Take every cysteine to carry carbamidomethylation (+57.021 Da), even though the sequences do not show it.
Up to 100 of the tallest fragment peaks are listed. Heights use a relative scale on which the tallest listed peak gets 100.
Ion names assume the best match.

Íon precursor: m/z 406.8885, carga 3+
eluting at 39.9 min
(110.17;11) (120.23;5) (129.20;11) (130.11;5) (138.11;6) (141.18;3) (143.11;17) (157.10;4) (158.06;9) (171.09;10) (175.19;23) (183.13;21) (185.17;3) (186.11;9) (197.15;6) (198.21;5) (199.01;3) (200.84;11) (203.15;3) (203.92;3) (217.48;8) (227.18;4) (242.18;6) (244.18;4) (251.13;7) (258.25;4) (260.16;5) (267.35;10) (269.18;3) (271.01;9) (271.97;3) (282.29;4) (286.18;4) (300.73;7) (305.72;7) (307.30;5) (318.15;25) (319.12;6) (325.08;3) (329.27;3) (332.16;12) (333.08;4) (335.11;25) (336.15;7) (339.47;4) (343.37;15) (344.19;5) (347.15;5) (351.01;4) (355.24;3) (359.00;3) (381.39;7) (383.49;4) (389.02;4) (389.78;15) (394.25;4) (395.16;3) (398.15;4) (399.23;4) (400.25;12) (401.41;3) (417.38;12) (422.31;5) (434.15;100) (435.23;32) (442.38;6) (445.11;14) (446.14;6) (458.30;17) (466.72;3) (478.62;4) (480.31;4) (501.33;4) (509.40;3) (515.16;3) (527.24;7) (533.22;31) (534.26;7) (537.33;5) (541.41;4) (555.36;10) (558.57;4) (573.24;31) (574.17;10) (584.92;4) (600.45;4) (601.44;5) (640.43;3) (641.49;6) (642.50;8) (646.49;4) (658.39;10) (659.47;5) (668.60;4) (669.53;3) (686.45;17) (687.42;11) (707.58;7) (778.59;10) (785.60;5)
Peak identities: y1 +R 175.19 | y2 +C 335.11 | y3 +V 434.15 | y4 +V 533.22 | y4 2+ 267.35 | b2 +KL 242.18 | b3 +T 343.37 | b4 +D 458.30 | b5 +D 573.24 | b6 +L 686.45 | y1-NH3 158.06 | y2-NH3 318.15 | y3 isotope 435.23 | y4 isotope 534.26 | b5 isotope 574.17
Best match: KLTDDLVVCR
P(correct): 99%
PTMs: only the fixed ones
Calculated monoisotopic mass: 1217.6438 Da
Precursor mass error: -0.1 ppm
Matched intensity: 41%
Bond coverage: 8 of 9
Protein: DNA-directed RNA polymerase subunit beta (rpoB, A9W8N8)
Location: 636-645
Species: Methylorubrum extorquens
Measured neutral mass: 1217.644 Da

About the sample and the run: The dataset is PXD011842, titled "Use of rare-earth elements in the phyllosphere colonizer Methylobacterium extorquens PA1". Organism(s): Methylorubrum extorquens PA1. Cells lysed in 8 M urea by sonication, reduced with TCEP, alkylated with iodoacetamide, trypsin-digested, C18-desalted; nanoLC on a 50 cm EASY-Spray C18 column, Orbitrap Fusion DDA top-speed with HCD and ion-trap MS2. Sample details: strain: PA1; material: bacterial cells; setting: in planta (Arabidopsis thaliana phyllosphere). Cleaved with trypsin. Fragmentation: HCD; instrument: Orbitrap Fusion. Fragment m/z values are accurate only to about 0.5.